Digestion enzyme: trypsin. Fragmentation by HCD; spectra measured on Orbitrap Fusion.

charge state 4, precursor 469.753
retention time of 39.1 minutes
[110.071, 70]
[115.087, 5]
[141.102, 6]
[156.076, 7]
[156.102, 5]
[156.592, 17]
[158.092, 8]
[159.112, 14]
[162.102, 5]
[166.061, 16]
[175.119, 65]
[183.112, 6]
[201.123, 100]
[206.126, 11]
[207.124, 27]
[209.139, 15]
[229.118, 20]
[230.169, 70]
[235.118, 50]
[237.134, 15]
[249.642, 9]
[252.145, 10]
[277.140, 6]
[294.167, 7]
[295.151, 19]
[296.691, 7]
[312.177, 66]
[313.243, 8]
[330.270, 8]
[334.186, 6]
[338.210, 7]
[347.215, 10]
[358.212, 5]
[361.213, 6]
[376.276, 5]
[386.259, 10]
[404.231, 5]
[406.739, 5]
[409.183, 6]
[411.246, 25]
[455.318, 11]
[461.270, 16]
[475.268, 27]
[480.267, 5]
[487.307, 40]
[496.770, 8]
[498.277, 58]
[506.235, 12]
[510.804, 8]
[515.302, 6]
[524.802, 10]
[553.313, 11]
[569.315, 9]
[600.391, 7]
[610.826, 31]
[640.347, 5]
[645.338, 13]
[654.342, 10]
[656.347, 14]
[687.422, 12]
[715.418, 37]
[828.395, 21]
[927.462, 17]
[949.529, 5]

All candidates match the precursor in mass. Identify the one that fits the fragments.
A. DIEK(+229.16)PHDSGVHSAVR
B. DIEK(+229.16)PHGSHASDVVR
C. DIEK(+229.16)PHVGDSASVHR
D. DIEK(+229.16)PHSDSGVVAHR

C

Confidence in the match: 0.99
Fragment ions:
  110.071 immonium H
  156.592 y2^2
  158.092 y1-17
  175.119 y1
  201.123 a2
  206.126 y3^2
  207.124 internal PH-28
  209.139 internal HV-28
  229.118 b2
  230.169 whole tag
  235.118 internal PH
  237.134 internal HV
  249.642 y4^2
  294.167 y2-18
  295.151 y2-17
  312.177 y2
  334.186 internal PHV
  358.212 b4^2
  406.739 b5^2
  409.183 internal HVGD
  411.246 y3
  455.318 internal K(+229.16)P
  475.268 b6^2
  480.267 y4-18
  487.307 internal EK(+229.16)
  498.277 y4
  506.235 internal PHVGD
  524.802 b7^2
  553.313 b8^2
  569.315 y5
  600.391 internal IEK(+229.16)
  610.826 b9^2
  645.338 b10-18^2
  654.342 b10^2
  656.347 y6
  687.422 a4
  715.418 b4
  828.395 y8
  927.462 y9
  949.529 b6